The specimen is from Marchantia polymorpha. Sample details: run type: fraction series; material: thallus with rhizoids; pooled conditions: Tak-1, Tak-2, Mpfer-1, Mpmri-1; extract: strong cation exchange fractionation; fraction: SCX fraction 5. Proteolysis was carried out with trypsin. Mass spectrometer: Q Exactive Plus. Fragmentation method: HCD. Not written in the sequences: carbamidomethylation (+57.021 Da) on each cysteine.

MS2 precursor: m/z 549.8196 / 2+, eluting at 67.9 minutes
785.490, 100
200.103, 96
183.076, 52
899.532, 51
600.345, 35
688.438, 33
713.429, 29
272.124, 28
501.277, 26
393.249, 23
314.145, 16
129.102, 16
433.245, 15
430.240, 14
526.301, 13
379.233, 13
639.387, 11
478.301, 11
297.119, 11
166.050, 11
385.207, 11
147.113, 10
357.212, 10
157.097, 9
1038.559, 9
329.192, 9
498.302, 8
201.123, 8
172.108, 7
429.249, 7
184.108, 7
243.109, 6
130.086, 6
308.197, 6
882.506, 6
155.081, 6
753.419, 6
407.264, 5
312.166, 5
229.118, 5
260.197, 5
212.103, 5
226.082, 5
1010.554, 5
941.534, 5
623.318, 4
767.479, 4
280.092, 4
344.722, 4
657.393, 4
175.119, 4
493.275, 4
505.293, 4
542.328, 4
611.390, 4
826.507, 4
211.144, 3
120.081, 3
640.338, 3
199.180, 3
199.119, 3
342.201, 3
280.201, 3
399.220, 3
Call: AQNPPIAFIK (confident, 99%)
Error: +1.2 ppm; Bonds covered: 7 of 9; Protein's organism: Marchantia polymorpha; Precursor neutral mass: 1097.625 Da
Peak labels:
785.490, 100 [y7]
200.103, 96 [b2]
183.076, 52 [b2-NH3]
899.532, 51 [y8]
600.345, 35 [?]
688.438, 33 [y6]
713.429, 29 [?]
272.124, 28 [?]
501.277, 26 [?]
393.249, 23 [y7^2]
314.145, 16 [b3]
129.102, 16 [y1-H2O]
433.245, 15 [?]
430.240, 14 [?]
526.301, 13 [int PPIAF]
379.233, 13 [int PPIA]
639.387, 11 [int PPIAFI]
478.301, 11 [y4]
297.119, 11 [b3-NH3]
166.050, 11 [?]
385.207, 11 [?]
147.113, 10 [y1]
357.212, 10 [?]
157.097, 9 [?]
1038.559, 9 [?]
329.192, 9 [?]
498.302, 8 [?]
201.123, 8 [?]
172.108, 7 [a2]
429.249, 7 [int PIAF]
184.108, 7 [int NP-CO]
243.109, 6 [int QN]
130.086, 6 [y1-NH3]
308.197, 6 [int PPI]
882.506, 6 [y8-NH3]
155.081, 6 [?]
753.419, 6 [?]
407.264, 5 [y3]
312.166, 5 [?]
229.118, 5 [?]
260.197, 5 [y2]
212.103, 5 [int NP]
226.082, 5 [?]
1010.554, 5 [?]
941.534, 5 [?]
623.318, 4 [?]
767.479, 4 [?]
280.092, 4 [?]
344.722, 4 [y6^2]
657.393, 4 [?]
175.119, 4 [?]
493.275, 4 [?]
505.293, 4 [?]
542.328, 4 [int PIAFI]
611.390, 4 [?]
826.507, 4 [?]
211.144, 3 [int PI]
120.081, 3 [imm F]
640.338, 3 [?]
199.180, 3 [?]
199.119, 3 [?]
342.201, 3 [?]
280.201, 3 [?]
399.220, 3 [?]